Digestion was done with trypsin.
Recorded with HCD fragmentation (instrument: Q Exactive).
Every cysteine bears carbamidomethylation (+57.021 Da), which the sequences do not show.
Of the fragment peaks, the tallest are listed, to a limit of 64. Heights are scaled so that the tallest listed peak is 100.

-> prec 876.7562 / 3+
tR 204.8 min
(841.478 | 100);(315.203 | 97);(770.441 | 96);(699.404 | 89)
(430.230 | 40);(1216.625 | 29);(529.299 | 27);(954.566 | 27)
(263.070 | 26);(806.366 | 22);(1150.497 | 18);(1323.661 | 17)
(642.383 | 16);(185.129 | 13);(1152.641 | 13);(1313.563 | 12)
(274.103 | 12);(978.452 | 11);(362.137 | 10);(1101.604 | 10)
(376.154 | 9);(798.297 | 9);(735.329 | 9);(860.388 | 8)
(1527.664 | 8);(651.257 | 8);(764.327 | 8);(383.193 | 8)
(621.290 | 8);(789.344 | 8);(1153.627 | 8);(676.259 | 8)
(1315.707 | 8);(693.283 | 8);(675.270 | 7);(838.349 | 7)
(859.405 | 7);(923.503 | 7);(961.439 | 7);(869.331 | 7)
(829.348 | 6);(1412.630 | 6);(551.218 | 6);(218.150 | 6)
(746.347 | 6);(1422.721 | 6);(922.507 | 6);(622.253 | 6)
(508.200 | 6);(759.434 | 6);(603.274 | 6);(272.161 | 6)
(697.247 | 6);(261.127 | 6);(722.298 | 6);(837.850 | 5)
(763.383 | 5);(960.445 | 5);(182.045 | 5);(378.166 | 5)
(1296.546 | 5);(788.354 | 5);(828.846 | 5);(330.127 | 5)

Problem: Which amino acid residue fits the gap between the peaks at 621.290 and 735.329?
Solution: The match is asparagine (N): gap 114.039, residue mass 114.043.

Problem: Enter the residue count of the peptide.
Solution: 26 amino acid residues.

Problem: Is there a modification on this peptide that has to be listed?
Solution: Yes, modified as follows: oxidation on M16.

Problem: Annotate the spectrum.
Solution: y2 at 218.150, y3 at 315.203, y4 at 430.230, y5 at 529.299, y6 at 642.383, y7 at 699.404, y8 at 770.441, y9 at 841.478, y10 at 954.566, y11 at 1101.604, y12 at 1216.625, b2 at 185.129, b3 at 272.161, b6 at 621.290, b7 at 735.329, b8 at 806.366, b10 at 978.452, b12 at 1150.497, b13 at 1313.563, b14 at 1412.630, b15 at 1527.664, b4-18 at 383.193, b6-18 at 603.274, b8-18 at 788.354, b8-17 at 789.344, b10-18 at 960.445, b13-17 at 1296.546, int(M(+15.99)L) at 261.127, int(DM(+15.99)) at 263.070, int(SEG) at 274.103, int(VDM(+15.99)) at 362.137, int(DM(+15.99)L) at 376.154, int(DYV) at 378.166

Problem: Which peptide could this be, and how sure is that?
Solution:
1. AISEGYNAATGDYVDM(+15.99)LAAGIVDPAK - 99%

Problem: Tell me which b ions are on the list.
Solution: b2, b3, b6, b7, b8, b10, b12, b13, b14 and b15.

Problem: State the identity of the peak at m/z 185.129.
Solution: The m/z 185.129 peak is b2, meaning the first 2 residues (AI), charge 1+.